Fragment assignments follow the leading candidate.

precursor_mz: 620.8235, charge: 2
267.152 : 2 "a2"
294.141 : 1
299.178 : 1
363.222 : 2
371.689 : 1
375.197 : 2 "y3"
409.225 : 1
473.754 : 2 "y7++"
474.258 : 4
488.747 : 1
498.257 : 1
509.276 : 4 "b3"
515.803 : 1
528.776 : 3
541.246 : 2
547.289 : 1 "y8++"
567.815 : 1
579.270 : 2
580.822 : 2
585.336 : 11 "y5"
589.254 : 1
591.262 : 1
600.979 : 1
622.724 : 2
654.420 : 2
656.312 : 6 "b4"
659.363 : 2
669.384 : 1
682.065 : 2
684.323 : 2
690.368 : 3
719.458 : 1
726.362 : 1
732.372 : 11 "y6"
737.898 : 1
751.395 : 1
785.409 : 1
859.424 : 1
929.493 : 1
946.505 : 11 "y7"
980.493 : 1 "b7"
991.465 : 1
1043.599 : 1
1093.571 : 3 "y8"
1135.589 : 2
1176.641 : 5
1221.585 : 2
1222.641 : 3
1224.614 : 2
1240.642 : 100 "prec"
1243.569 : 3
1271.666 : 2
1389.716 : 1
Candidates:
1. FFK(+86.04)M(+15.99)PINNK 0.90
Monoisotopic mass: 1239.6322 Da | Neutral mass: 1239.632 Da | Order not fixed by the main ion series: P5-I6, N8-K9

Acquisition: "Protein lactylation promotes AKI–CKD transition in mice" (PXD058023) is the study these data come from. Biological source: Mus musculus. Recorded for this sample: material: kidney. The protease here was trypsin. What were the spectra measured on? timsTOF Pro. Fragment m/z values are singly charged equivalents where a charge could be assigned, and as recorded otherwise.